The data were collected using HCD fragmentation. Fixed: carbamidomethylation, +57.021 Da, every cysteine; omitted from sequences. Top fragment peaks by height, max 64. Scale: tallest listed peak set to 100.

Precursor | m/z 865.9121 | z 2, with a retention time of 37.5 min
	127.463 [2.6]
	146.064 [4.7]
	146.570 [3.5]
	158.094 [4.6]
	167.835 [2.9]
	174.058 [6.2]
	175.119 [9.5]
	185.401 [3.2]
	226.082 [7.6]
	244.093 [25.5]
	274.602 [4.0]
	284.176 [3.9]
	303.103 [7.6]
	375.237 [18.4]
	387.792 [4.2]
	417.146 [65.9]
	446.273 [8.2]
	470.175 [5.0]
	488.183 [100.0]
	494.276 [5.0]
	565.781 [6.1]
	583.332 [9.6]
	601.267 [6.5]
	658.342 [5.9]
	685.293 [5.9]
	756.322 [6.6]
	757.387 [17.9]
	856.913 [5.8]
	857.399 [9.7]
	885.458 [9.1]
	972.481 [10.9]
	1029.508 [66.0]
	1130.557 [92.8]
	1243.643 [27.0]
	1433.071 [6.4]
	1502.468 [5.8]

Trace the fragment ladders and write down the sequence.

Precursor m/z 865.9121, charge 2+, neutral mass 1729.810 Da.

Start at 19.018 (water plus a proton) and follow the y series from the C-terminus:
y1 175.119: +156.101 = R
y3 375.237: +200.118 = perhaps L/I + S, or T + V (order unknown)
y4 446.273: +71.036 = A
y5 583.332: +137.059 = H
y7 757.387: +174.055 = a mass that would fit S + S
y8 885.458: +128.071 = Q
y9 972.481: +87.023 = S
y10 1029.508: +57.027 = G
y11 1130.557: +101.049 = T
y12 1243.643: +113.086 = L/I
Intact peptide (MH+) less the final y ion: 487.17 = a gap, left open

b ions: N-terminus first, starting mass one proton (1.007):
b1 174.058: +173.051 = M with the terminal +42.01
b2 303.103: +129.045 = E
b3 417.146: +114.043 = N
b4 488.183: +71.037 = A
b5 601.267: +113.084 = L/I

What the steps support is [Acetyl]-MENALTGSQ<gap 174.055>HA<gap 200.118>R; they leave the rest open. L = Leu or Ile.

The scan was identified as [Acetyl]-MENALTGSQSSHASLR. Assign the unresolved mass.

174.055 = SS (calculated 174.064)
200.118 = SL (calculated 200.116)
Calculated mass 1729.805 Da; observed 1729.810 Da.

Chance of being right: 99%
Peak identities:
mz,ion
175.119,y1
375.237,y3
446.273,y4
583.332,y5
757.387,y7
885.458,y8
972.481,y9
1029.508,y10
1130.557,y11
565.781,y11^2
1243.643,y12
174.058,b1
303.103,b2
417.146,b3
488.183,b4
601.267,b5
158.094,y1-17
470.175,b4-18
685.293,b6-17
146.064,a1
856.913,precursor-18^2
857.399,precursor-17^2
226.082,internal EN-18
244.093,internal EN